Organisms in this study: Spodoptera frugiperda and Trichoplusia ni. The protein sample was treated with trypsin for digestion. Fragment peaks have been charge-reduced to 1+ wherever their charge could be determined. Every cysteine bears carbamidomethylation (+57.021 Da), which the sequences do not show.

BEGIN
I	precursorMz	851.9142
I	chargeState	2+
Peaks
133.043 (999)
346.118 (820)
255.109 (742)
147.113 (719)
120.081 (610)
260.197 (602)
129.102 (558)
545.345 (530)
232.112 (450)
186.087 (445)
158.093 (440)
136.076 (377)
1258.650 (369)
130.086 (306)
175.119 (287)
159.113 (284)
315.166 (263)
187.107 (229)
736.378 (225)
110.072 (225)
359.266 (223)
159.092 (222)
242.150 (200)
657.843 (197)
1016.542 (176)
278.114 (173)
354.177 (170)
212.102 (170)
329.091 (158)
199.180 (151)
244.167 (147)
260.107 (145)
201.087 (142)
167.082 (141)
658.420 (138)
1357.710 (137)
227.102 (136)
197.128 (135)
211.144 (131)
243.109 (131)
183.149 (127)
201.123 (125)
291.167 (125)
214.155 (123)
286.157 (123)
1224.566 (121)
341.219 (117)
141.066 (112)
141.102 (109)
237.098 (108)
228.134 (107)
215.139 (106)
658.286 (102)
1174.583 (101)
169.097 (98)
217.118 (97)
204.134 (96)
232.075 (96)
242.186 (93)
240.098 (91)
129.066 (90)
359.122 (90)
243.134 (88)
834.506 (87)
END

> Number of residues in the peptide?
The peptide has 14 residues.

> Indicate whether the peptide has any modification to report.
No, none.

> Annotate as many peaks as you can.
147.113 y1 | 260.197 y2 | 359.266 y3 | 545.345 y4 | 1016.542 y8 | 1258.650 y10 | 1357.710 y11 | 186.087 b2 | 346.118 b3 | 129.102 y1-18 | 130.086 y1-17 | 242.186 y2-18 | 329.091 b3-17 | 158.093 a2 | 359.122 NDE internal | 133.043 imm C(cam) | 159.092 imm W

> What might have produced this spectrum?
NACVNQNDEIWVLK
Estimated probability: 0.99
Competing matches: none close

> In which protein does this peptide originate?
SFRICE_008839 (SFRICE_008839, A0A2H1W633, Spodoptera frugiperda), residues 321 to 334; the same sequence is also encoded elsewhere (other genes: 1).

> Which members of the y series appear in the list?
y1, y2, y3, y4, y8, y10 and y11.

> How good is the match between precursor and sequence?
m/z calculated: 851.9145. Resulting error: -0.4 ppm.

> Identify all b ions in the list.
b2 and b3.